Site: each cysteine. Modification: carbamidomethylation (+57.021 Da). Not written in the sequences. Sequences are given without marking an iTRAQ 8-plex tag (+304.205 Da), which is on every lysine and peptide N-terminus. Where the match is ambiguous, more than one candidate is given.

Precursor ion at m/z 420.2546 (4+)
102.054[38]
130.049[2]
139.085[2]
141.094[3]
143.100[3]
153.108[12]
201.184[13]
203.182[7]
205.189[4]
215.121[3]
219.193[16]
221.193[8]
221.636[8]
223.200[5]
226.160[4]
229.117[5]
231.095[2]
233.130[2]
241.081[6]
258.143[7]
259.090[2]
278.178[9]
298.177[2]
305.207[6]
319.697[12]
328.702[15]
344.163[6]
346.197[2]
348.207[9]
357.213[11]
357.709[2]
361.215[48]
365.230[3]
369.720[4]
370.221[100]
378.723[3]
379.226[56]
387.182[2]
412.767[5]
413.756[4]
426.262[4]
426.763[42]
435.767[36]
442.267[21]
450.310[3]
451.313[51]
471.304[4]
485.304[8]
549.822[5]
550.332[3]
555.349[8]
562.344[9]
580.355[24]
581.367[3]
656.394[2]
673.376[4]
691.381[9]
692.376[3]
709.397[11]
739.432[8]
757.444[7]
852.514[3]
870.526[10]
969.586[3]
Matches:
1. HITTLVEEK, 99%
Modified residues: only the fixed ones
Precursor error: -1.8 ppm
Matched intensity: 72%
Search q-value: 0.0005
From protein: 60S ribosomal protein L7a (PHATRDRAFT_23079, B7GA10)
Protein positions: 131-139
Species: Phaeodactylum tricornutum
Measured neutral mass: 1676.989 Da
Residues whose order the peaks leave open: none
Fragment annotation: y1 451.313, y1 2+ 226.160, y2 580.355, y3 709.397, b1 442.267, b1 2+ 221.636, b2 555.349, b2 2+ 278.178, b3 656.394, b3 2+ 328.702, b4 757.444, b4 2+ 379.226, b5 870.526, b5 2+ 435.767, b6 969.586, b6 2+ 485.304, b7 2+ 549.822, y2-H2O 562.344, y3-H2O 691.381, y3-NH3 692.376, y3-H2O 2+ 346.197, b3-H2O 2+ 319.697, b4-H2O 739.432, b4-H2O 2+ 370.221, b5-H2O 852.514, b5-H2O 2+ 426.763, int(VE) 229.117, int(EE-CO) 231.095, int(EE-H2O) 241.081, int(EE) 259.090, immonium E 102.054, whole tag 305.207

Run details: The sample under study is from Phaeodactylum tricornutum. The diatom Phaeodactylum tricornutum was grown under varying iron levels over a diel cycle, or under short-term nitrogen changes with different nitrogen sources. The proteome and phosphoproteome were profiled with iTRAQ labelling to find phosphorylation changes tied to nutrient status. Digest: trypsin. The instrument was LTQ Orbitrap Velos.